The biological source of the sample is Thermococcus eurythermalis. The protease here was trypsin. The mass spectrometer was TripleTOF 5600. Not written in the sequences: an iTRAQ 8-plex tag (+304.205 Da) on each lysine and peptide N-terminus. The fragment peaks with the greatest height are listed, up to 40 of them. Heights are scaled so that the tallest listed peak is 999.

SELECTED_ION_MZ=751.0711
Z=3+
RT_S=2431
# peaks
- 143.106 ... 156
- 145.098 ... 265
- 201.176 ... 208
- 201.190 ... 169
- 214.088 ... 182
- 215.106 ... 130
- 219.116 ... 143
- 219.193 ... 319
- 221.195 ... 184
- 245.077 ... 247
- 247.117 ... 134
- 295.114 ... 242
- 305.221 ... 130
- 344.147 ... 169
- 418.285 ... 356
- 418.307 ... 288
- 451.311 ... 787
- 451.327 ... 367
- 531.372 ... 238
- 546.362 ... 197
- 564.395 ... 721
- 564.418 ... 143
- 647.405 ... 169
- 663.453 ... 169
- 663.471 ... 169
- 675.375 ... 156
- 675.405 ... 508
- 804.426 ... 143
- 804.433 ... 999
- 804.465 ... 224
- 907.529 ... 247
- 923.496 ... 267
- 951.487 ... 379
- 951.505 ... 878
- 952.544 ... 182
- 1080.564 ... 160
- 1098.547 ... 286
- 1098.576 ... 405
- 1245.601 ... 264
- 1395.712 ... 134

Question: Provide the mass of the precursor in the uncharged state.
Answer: By the relation M = (m/z − 1.00728) × 3, M is 2250.191 Da.

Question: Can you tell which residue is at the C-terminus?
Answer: Lysine, K.

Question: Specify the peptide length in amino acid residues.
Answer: 14 residues long.

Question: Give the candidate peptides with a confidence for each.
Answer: LGAEEFFM(ox)VDEVIK
Probability correct: 0.99

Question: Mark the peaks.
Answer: 245.08 (int DE); 451.31 (y1); 546.36 (b3); 564.40 (y2); 663.47 (y3); 675.41 (b4); 804.43 (b5); 907.53 (y5); 951.51 (b6); 1080.56 (b7-18); 1098.58 (b7); 1245.60 (b8)

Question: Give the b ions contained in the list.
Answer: b3, b4, b5, b6, b7 and b8.

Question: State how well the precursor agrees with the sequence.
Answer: theoretical_mz=751.0762; error=-6.8 ppm.

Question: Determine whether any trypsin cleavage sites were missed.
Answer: It has none.

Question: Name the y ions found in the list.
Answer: y1, y2, y3 and y5.